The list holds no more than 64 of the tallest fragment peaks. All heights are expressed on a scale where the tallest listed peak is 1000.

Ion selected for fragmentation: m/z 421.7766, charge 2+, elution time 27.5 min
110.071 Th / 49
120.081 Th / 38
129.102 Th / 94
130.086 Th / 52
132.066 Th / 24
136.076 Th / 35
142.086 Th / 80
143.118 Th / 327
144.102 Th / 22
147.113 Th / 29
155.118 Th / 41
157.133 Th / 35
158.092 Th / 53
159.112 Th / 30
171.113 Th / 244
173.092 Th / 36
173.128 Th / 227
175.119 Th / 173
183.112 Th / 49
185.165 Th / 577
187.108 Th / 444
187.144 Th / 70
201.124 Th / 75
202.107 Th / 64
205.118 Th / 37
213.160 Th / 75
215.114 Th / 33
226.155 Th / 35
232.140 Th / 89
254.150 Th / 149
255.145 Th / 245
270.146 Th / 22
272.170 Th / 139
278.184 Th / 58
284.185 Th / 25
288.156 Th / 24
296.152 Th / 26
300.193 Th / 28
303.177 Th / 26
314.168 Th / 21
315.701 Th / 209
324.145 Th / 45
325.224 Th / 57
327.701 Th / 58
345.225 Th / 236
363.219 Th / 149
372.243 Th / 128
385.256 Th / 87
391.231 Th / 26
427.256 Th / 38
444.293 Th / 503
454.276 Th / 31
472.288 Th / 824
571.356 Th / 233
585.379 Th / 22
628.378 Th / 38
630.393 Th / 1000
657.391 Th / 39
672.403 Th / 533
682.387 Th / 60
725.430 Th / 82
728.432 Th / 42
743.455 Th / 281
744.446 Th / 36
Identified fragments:
- y1-17, 158.092
- y1, 175.119
- a2, 185.165
- b2, 213.160
- y2-17, 215.114
- y2, 232.140
- y5^2, 315.701
- y3, 345.225
- y6^2, 372.243
- y4, 444.293
- y5, 630.393
Likeliest peptide: VIK(+58.01)VLGR
Confidence: moderate
Neutral mass: 841.539 Da

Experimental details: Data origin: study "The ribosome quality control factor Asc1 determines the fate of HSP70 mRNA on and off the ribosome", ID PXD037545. The biological source of the sample is Saccharomyces cerevisiae. Digestion was done with trypsin. Tandem mass spectra were obtained on Orbitrap Fusion.